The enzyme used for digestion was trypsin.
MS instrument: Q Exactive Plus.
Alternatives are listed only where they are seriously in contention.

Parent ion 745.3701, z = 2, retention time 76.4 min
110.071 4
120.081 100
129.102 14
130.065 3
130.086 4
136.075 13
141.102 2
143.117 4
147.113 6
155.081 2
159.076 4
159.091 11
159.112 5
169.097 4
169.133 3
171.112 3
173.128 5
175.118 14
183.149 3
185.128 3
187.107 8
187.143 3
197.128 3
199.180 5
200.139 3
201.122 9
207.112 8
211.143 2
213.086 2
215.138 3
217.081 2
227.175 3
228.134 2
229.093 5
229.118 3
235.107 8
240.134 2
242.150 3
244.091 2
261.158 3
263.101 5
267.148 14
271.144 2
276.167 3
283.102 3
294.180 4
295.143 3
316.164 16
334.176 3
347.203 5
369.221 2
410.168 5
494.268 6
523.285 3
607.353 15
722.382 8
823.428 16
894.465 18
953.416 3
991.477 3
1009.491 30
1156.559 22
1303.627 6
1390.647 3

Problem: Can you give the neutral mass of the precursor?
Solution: Take the m/z, subtract 1.00728, multiply what remains by 2, and you get 1488.726 Da.

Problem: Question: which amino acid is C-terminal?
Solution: Arginine, symbol R.

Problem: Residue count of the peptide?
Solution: Its length is 13 residues.

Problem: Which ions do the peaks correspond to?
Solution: {"y1+": 175.12, "y2+": 276.17, "y3+": 347.20, "y4+": 494.27, "y5+": 607.35, "y6+": 722.38, "y7+": 823.43, "y8+": 894.47, "y9+": 1009.49, "y10+": 1156.56, "y11+": 1303.63, "y12+": 1390.65, "b2+": 187.11, "b3+": 334.18, "y9-H2O+": 991.48, "b2-H2O+": 169.10, "b3-H2O+": 316.16, "a2+": 159.11, "DI-CO internal": 201.12, "SF-CO internal": 207.11, "TD internal": 217.08, "DI internal": 229.12, "SF internal": 235.11, "IF internal": 261.16, "FD internal": 263.10, "FF-CO internal": 267.15, "FF internal": 295.14, "FFD internal": 410.17, "imm F": 120.08}

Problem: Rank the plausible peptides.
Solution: VSFFDATDIFATR
Conf.: confident, 99%

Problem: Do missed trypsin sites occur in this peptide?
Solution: None were missed.